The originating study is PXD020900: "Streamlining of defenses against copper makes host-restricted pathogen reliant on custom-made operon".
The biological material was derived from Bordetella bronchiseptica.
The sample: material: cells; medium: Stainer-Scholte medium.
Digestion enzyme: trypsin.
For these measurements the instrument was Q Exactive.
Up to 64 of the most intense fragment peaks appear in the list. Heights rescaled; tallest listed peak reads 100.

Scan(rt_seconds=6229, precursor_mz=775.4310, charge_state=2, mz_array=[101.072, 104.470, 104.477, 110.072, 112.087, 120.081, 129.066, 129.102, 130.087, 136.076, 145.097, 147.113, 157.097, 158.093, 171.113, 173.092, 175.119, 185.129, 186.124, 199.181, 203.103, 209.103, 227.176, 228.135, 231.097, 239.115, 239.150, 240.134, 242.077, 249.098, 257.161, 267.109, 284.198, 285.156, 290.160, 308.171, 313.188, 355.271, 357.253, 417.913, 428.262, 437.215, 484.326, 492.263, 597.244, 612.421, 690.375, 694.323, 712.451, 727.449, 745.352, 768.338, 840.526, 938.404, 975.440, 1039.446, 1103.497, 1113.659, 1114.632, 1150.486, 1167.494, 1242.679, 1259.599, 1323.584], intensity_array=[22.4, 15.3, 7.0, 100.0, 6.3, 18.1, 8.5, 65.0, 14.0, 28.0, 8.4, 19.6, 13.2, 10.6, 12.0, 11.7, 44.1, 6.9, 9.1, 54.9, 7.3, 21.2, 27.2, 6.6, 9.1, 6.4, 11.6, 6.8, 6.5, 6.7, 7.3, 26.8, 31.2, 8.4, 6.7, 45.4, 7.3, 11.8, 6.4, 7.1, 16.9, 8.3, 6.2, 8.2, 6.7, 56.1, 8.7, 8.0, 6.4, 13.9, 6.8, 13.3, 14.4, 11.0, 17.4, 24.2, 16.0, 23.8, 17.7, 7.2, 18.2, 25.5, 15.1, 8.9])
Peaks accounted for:
147.113	y1 +K
357.253	y3 +PL
612.421	y5 +VR
727.449	y6 +D
840.526	y7 +L
1113.659	y9 +C(+57.02)I
1242.679	y10 +E
690.375	y11++ +H
171.113	b2 +VA
308.171	b3 +H
437.215	b4 +E
597.244	b5 +C(+57.02)
129.102	y1-H2O
130.087	y1-NH3
290.160	b3-H2O
110.072	immonium H
112.087	immonium R-NH3
Peptide candidates: {"VAHEC(+57.02)ILDVRPLK": 0.99}
Mods: carbamidomethylation on C5
Molecular formula: C68H116N20O19S
Calculated mass: 1548.8446 Da
Cleavages seen: 9 of 12
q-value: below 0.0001
Protein's organism: Bordetella bronchiseptica